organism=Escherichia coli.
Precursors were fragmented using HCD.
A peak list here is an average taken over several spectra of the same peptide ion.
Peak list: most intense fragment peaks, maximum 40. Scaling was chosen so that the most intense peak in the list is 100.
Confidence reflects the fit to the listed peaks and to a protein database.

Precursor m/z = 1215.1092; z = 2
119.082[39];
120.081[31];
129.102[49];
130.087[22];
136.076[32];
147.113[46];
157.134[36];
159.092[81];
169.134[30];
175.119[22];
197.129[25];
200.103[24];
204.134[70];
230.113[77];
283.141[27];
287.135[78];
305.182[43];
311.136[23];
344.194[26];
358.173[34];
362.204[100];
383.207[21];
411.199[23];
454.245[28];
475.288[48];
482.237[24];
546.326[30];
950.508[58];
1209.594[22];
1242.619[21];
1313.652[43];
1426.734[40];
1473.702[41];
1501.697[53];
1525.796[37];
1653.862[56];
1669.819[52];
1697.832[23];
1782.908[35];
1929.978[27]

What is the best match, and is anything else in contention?
TQGAAAFEGAVIAYEPVWAIGTGK with a sodium ion in place of a proton (+21.982 Da); the site is not settled
Confidence: 0.99

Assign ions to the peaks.
362.20 (y4) | 159.09 (W immonium) | 287.14 (b3) | 230.11 (b2) | 204.13 (y2) | 1653.86 (y16) | 1501.70 (b15) | 129.10 (y1-H2O) | 475.29 (y5) | 147.11 (y1) | 1313.65 (y12) | 305.18 (y3) | 1473.70 (a15) | 1426.73 (y13) | 1525.80 (y14) | 1782.91 (y17) | 358.17 (b4) | 136.08 (Y immonium) | 120.08 (F immonium) | 546.33 (y6) | 169.13 (internal-PV-CO) | 454.25 (internal-PVWA) | 1929.98 (y18) | 344.19 (y4-H2O) | 197.13 (internal-PV) | 482.24 (b6-H2O) | 200.10 (internal-GAA) | 411.20 (b5-H2O) | 130.09 (y1-NH3) | 383.21 (internal-PVW) | 1242.62 (y11)